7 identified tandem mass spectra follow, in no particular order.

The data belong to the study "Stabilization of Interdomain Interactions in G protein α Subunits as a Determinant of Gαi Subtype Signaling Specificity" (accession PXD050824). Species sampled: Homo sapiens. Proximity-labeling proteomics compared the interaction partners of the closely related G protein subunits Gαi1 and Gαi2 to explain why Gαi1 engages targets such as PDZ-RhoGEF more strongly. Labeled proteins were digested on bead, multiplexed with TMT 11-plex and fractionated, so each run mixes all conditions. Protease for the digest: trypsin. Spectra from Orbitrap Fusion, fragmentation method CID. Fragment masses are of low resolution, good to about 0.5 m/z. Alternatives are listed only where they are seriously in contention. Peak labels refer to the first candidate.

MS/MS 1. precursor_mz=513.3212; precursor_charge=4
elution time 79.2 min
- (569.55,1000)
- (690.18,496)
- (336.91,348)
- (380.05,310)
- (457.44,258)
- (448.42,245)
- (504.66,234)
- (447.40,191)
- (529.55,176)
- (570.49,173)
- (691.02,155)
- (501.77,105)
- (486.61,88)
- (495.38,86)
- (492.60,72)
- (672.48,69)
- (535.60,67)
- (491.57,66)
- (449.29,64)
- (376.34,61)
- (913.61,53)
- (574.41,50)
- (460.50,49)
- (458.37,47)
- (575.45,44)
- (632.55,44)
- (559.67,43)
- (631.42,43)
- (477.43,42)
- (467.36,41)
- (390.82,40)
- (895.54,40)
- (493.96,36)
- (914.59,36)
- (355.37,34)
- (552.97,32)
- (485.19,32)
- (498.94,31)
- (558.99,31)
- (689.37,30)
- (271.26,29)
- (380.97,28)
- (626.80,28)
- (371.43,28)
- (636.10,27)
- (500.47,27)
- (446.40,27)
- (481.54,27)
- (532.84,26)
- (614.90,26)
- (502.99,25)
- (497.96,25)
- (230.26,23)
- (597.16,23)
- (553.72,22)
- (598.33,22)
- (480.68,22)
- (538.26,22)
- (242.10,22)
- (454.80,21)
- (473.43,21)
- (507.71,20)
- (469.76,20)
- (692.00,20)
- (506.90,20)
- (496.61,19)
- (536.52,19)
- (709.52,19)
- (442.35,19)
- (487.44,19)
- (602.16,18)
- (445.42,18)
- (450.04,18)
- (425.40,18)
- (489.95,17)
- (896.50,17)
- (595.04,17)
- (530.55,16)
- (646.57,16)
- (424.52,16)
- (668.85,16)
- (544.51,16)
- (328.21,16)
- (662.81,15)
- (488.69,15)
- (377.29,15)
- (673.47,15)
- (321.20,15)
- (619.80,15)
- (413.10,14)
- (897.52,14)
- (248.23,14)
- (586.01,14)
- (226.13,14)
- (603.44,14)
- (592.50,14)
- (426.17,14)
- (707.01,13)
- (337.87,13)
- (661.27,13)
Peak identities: 336.91 is y4++; 376.34 is y1; 377.29 is y1 isotope; 447.40 is y2; 448.42 is y7-H2O++ or y9+++; 457.44 is y7++; 569.55 is b7++; 636.10 is y8++; 672.48 is y4; 673.47 is y4 isotope; 690.18 is b10++; 913.61 is y7; 914.59 is y7 isotope
Ranked matches:
* [TMT6plex]-ITPPAAK[TMT6plex]PGSPQAK[TMT6plex] - very high, 99%
Mods: a TMT 6/10/11-plex tag on the N-terminus, a TMT 6/10/11-plex tag on K7 and a TMT 6/10/11-plex tag on K14
Monoisotopic mass: 2049.2555 Da
Precursor mass error: +0.1 ppm
Bonds covered: 5 of 13
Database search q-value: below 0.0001
Source protein: Nuclear pore complex protein Nup214 (NUP214, P35658)
Order taken from the database: I1-A6, P8-S10, P11-Q12

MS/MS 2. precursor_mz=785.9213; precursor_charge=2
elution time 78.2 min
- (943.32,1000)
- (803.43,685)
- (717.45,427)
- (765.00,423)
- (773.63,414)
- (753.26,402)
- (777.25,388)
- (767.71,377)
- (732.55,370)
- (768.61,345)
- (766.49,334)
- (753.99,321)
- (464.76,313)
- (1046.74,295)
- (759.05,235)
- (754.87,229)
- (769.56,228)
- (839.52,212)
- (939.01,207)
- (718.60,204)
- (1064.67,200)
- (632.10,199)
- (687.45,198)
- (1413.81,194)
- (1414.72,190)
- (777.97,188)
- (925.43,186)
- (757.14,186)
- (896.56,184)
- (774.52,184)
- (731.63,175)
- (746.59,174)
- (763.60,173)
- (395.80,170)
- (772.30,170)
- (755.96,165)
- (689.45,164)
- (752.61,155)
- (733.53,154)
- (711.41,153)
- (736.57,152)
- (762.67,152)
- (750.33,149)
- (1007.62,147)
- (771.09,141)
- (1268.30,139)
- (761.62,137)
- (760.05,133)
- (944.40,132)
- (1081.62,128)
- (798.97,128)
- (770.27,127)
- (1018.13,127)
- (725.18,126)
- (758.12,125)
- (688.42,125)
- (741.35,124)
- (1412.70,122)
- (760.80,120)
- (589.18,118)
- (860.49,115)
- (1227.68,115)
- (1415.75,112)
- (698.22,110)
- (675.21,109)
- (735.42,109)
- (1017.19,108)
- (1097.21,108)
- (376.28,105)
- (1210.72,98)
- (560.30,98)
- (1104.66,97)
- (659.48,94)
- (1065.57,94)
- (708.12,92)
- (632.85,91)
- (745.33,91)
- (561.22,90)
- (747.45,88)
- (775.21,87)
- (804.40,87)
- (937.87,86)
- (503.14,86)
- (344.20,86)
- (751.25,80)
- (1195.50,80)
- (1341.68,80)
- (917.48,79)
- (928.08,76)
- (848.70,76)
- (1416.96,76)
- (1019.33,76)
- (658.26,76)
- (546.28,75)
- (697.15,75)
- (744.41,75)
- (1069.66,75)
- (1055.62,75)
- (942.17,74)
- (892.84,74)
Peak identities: 344.20 is b1; 376.28 is y1; 546.28 is b3-H2O; 658.26 is y4-NH3; 711.41 is b4; 732.55 is y5; 733.53 is y5 isotope; 777.25 is parent-H2O++; 839.52 is b5; 860.49 is y6; 896.56 is b6; 1007.62 is y7; 1064.67 is y8; 1065.57 is y8 isotope; 1081.62 is b8; 1195.50 is b9; 1210.72 is y9-NH3; 1227.68 is y9
Ranked matches:
* [TMT6plex]-NYGFQGGQNK[TMT6plex] - high, 90%
Mods: a TMT 6/10/11-plex tag on the N-terminus and a TMT 6/10/11-plex tag on K10
Monoisotopic mass: 1569.8305 Da
Precursor mass error: -1.6 ppm
Bonds covered: 8 of 9
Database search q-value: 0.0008
Source protein: Cell surface hyaluronidase CEMIP2 (CEMIP2, Q9UHN6)
Order taken from the database: G7-Q8

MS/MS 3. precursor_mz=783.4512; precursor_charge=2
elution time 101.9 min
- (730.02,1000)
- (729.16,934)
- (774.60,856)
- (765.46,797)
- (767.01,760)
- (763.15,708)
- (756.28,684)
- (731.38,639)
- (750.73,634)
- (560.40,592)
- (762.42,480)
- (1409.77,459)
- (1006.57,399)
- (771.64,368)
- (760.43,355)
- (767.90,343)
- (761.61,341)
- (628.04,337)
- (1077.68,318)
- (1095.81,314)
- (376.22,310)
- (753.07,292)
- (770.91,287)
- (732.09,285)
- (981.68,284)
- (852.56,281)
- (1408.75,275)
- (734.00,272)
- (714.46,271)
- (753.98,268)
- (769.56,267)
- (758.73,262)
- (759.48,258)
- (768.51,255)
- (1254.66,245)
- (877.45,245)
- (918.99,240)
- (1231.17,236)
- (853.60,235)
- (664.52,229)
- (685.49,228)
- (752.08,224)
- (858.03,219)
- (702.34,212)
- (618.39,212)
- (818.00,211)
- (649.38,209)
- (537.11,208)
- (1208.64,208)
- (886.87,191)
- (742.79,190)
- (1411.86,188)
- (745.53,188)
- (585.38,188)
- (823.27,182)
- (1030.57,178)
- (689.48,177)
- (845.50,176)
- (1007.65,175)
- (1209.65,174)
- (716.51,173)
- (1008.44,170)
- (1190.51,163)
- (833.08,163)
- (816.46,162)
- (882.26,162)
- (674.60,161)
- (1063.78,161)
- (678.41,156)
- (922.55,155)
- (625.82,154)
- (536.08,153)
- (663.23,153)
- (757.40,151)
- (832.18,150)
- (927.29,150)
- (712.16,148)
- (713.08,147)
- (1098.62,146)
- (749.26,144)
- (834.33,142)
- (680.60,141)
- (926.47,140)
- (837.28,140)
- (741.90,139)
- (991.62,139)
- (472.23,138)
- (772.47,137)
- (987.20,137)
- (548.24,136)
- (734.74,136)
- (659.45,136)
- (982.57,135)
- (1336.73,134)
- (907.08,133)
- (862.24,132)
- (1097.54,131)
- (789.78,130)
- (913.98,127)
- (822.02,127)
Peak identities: 376.22 is y1; 472.23 is b2; 560.40 is y3; 585.38 is b3; 689.48 is y4; 714.46 is b4; 774.60 is parent-H2O++; 852.56 is y5; 877.45 is b5; 981.68 is y6; 982.57 is y6 isotope; 1006.57 is b6; 1007.65 is b6 isotope; 1077.68 is b7; 1208.64 is y8; 1209.65 is y8 isotope
Ranked matches:
* [TMT6plex]-QNIEYEALK[TMT6plex] - high, 90%
Mods: a TMT 6/10/11-plex tag on the N-terminus and a TMT 6/10/11-plex tag on K9
Monoisotopic mass: 1564.8867 Da
Precursor mass error: +0.8 ppm
Bonds covered: 8 of 8
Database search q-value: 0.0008
Source protein: Intraflagellar transport protein 74 homolog (IFT74, Q96LB3)
Order taken from the database: none

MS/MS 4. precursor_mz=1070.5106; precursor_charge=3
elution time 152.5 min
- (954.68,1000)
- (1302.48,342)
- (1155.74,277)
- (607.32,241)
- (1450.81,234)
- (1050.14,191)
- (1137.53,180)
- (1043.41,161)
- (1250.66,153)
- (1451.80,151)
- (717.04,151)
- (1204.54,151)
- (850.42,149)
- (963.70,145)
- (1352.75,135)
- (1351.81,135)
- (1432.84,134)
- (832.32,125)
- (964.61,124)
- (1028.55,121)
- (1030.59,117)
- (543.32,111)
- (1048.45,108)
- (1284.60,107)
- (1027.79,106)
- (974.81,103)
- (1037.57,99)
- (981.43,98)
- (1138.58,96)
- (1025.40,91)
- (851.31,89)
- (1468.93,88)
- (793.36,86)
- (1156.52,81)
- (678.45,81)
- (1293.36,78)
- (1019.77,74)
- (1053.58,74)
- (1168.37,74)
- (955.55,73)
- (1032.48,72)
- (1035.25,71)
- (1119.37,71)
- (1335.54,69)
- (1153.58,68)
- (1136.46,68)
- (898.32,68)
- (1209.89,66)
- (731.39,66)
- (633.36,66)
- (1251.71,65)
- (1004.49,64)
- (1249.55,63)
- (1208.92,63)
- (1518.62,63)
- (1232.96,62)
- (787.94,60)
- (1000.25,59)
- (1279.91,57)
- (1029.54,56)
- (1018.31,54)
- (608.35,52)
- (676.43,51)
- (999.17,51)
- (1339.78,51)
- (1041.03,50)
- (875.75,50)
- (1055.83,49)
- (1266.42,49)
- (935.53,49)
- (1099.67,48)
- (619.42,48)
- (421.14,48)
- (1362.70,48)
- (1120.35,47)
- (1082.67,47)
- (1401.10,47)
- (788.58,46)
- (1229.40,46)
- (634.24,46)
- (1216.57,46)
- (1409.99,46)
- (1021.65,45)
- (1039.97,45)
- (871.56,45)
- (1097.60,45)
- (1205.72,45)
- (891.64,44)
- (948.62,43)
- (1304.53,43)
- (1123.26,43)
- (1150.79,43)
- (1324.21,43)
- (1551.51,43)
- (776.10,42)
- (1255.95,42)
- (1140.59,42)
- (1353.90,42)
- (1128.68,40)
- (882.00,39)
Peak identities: 607.32 is y5; 678.45 is y6; 793.36 is y7; 850.42 is y8; 851.31 is y8 isotope; 954.68 is b15++; 981.43 is y9; 1137.53 is b8 or y11-H2O; 1250.66 is b9; 1251.71 is b9 isotope; 1284.60 is y12-H2O; 1302.48 is y12 or b22++; 1351.81 is y25++ or b10; 1432.84 is b11-H2O; 1450.81 is b11; 1451.80 is b11 isotope; 1468.93 is b25++
Ranked matches:
* [TMT6plex]-YDQATDTILTVTENIFSSMGDAGEM[Oxidation]VR - very high, 99%
Mods: a TMT 6/10/11-plex tag on the N-terminus and oxidation on M25
Monoisotopic mass: 3208.5107 Da
Precursor mass error: -0.2 ppm
Bonds covered: 9 of 26
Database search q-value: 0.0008
Source protein: Talin-1 (TLN1, Q9Y490)
Order taken from the database: Y1-L9, T10-V11, T12-I15, F16-S18, G23-M25, V26-R27

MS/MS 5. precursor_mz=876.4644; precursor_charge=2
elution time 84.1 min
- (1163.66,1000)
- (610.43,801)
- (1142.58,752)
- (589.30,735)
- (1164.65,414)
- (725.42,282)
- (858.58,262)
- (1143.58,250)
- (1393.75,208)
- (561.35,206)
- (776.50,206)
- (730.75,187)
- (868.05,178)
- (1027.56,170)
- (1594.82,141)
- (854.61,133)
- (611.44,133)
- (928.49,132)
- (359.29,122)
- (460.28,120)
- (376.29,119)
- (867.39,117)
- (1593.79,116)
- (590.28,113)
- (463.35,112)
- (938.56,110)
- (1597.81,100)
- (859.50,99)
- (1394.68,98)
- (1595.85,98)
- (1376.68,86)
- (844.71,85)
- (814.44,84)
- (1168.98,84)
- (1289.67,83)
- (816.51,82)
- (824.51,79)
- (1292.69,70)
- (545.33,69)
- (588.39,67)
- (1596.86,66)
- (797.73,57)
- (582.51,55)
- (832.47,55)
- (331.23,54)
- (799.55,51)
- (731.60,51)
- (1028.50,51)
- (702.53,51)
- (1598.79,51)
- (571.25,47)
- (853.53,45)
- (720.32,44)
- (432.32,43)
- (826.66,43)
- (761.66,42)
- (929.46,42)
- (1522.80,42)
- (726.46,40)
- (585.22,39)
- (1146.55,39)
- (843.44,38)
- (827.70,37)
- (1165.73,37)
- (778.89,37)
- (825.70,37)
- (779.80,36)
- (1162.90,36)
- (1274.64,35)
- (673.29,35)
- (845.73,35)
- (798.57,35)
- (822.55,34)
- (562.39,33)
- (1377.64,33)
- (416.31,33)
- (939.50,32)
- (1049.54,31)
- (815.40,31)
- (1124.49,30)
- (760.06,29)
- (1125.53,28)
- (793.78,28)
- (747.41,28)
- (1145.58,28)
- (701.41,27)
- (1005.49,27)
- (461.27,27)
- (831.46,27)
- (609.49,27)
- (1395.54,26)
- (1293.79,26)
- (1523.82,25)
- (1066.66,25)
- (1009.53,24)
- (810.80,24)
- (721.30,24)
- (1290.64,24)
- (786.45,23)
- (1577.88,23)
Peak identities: 331.23 is a1; 359.29 is b1; 376.29 is y1; 432.32 is a2; 460.28 is b2; 461.27 is b2 isotope; 463.35 is y2; 561.35 is a3; 571.25 is b3-H2O; 589.30 is b3; 590.28 is b3 isotope; 610.43 is y3; 611.44 is y3 isotope; 725.42 is y4; 726.46 is y4 isotope; 786.45 is a5; 814.44 is b5; 815.40 is b5 isotope; 824.51 is y5; 825.70 is y5 isotope; 867.39 is parent-H2O++; 928.49 is b6; 929.46 is b6 isotope; 938.56 is y6; 939.50 is y6 isotope; 1009.53 is b7-H2O; 1027.56 is b7; 1028.50 is b7 isotope; 1049.54 is y7-NH3; 1066.66 is y7; 1124.49 is b8-H2O; 1142.58 is b8; 1143.58 is b8 isotope; 1145.58 is y8-H2O; 1146.55 is y8-NH3; 1163.66 is y8; 1164.65 is y8 isotope; 1274.64 is y9-H2O; 1289.67 is b9; 1290.64 is b9 isotope; 1292.69 is y9; 1293.79 is y9 isotope; 1376.68 is b10; 1377.64 is b10 isotope; 1393.75 is y10; 1394.68 is y10 isotope
Ranked matches:
* [TMT6plex]-ETEPQNVDFSK[TMT6plex] - very high, 99%
Mods: a TMT 6/10/11-plex tag on the N-terminus and a TMT 6/10/11-plex tag on K11
Monoisotopic mass: 1750.9143 Da
Precursor mass error: -0.0 ppm
Bonds covered: 10 of 10
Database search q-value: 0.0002
Source protein: Pleckstrin homology domain-containing family A member 5 (PLEKHA5, Q9HAU0)
Order taken from the database: none

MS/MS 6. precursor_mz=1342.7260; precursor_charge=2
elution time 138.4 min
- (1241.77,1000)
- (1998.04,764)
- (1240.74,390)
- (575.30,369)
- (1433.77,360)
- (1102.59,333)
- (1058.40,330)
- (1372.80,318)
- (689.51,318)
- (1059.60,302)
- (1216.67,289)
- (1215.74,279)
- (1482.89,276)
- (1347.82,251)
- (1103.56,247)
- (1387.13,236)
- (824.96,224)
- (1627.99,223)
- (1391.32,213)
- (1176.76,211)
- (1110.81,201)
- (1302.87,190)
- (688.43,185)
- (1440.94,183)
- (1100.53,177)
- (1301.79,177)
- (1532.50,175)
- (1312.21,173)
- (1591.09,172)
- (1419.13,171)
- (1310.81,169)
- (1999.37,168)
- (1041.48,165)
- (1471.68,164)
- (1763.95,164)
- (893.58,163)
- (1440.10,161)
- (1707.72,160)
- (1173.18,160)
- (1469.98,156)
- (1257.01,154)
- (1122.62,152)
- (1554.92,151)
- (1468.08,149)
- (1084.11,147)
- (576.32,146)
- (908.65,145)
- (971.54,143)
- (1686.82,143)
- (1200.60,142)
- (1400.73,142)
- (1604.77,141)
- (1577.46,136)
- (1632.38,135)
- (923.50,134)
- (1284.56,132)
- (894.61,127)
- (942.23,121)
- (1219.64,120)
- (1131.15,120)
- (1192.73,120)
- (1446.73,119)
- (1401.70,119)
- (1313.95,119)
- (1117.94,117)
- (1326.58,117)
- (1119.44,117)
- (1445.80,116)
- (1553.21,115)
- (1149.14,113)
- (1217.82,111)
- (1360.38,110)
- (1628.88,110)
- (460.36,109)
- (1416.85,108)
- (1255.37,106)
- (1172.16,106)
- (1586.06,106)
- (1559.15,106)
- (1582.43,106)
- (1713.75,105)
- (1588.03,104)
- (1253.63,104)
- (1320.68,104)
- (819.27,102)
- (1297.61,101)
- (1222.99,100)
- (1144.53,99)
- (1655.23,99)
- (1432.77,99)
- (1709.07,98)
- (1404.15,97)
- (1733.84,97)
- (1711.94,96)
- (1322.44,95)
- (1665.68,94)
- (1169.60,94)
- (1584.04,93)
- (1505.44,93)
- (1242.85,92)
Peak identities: 575.30 is b3; 576.32 is b3 isotope; 688.43 is b4; 689.51 is y4; 893.58 is y6; 1102.59 is b8; 1103.56 is b8 isotope; 1215.74 is b9; 1240.74 is y9; 1469.98 is y11; 1711.94 is y13; 1763.95 is a14
Ranked matches:
* [TMT6plex]-ESEIPTSEIQTPSYGFSLLK[TMT6plex] - high, 90%
Mods: a TMT 6/10/11-plex tag on the N-terminus and a TMT 6/10/11-plex tag on K20
Monoisotopic mass: 2683.4362 Da
Precursor mass error: +0.5 ppm
Bonds covered: 8 of 19
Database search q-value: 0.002
Source protein: Protein AHNAK2 (AHNAK2, Q8IVF2)
Order taken from the database: E1-E3, P5-S7, Q10-T11, P12-Y14, G15-F16, S17-K20

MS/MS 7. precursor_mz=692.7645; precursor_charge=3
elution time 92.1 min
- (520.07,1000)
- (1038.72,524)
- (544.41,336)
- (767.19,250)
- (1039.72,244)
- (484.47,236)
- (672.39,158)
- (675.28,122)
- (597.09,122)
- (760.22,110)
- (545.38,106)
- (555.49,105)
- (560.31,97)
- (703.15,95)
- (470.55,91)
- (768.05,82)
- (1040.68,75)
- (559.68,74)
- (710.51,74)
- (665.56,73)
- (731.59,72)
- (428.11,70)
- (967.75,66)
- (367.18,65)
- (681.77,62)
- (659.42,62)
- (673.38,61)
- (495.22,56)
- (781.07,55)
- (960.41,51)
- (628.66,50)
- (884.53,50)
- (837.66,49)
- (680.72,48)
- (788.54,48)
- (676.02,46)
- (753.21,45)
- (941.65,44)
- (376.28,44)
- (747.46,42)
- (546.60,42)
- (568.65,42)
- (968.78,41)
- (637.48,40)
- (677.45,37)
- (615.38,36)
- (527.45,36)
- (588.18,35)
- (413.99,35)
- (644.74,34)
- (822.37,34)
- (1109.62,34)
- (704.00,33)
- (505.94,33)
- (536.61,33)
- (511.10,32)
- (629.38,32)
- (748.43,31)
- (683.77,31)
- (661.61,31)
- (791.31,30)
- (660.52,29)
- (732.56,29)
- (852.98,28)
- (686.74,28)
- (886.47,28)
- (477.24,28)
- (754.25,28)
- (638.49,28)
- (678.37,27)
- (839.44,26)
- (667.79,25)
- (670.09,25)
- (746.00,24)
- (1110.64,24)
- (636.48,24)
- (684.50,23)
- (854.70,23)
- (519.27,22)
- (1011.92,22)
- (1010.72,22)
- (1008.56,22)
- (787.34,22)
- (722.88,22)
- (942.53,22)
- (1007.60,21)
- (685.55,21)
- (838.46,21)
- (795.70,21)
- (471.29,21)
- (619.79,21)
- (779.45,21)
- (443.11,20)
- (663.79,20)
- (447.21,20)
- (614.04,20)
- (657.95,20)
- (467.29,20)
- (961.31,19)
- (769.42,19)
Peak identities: 376.28 is y1; 484.47 is b5++; 520.07 is y9++ or b6++; 544.41 is y3; 545.38 is y3 isotope; 555.49 is y10++; 597.09 is b8++; 615.38 is y4; 672.39 is y5; 673.38 is y5 isotope; 703.15 is b10++; 767.19 is b12++; 854.70 is b4; 884.53 is y7; 941.65 is y8; 942.53 is y8 isotope; 967.75 is b5; 968.78 is b5 isotope; 1038.72 is b6; 1039.72 is b6 isotope; 1109.62 is y10; 1110.64 is y10 isotope
Ranked matches:
* [TMT6plex]-K[TMT6plex]GPLIAPGPDGAPAK[TMT6plex] - very high, 99%
Mods: a TMT 6/10/11-plex tag on the N-terminus, a TMT 6/10/11-plex tag on K1 and a TMT 6/10/11-plex tag on K15
Monoisotopic mass: 2075.2711 Da
Precursor mass error: +0.3 ppm
Bonds covered: 9 of 14
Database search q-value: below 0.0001
Source protein: Sodium- and chloride-dependent creatine transporter 1 (SLC6A8, P48029)
Order taken from the database: K1-L4, P9-D10, P13-A14